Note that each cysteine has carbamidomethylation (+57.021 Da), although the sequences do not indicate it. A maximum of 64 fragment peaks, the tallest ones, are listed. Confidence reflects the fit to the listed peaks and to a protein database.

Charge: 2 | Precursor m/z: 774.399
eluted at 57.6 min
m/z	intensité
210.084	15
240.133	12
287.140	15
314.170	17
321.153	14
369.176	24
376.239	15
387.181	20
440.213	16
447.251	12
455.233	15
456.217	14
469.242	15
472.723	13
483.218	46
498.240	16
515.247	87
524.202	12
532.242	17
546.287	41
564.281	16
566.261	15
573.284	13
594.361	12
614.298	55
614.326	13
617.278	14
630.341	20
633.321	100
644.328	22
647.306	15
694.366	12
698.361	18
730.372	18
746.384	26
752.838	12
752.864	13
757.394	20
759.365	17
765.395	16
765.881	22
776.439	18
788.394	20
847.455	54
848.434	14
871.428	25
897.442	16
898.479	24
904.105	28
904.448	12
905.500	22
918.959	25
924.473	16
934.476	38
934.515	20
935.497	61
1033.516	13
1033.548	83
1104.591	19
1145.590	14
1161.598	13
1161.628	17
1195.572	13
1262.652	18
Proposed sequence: GDLTGAVSTISGNDLK [0.99]
Explained intensity: 37%
Assigned peaks: 369.18 b4-H2O, 387.18 b4, 515.25 b6, 546.29 y5, 614.33 b7, 633.32 y6, 765.40 precursor-H2O++, 765.88 precursor-NH3++, 847.46 y8, 934.48 y9, 1033.55 y10, 1104.59 y11, 1161.60 y12, 1262.65 y13

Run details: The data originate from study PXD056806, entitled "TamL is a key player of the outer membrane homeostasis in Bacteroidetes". Taxon: Flavobacterium johnsoniae. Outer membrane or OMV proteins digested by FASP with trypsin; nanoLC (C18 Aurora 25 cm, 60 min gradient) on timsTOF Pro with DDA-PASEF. Proteins were subjected to digestion with trypsin. Tandem mass spectra were obtained on timsTOF Pro.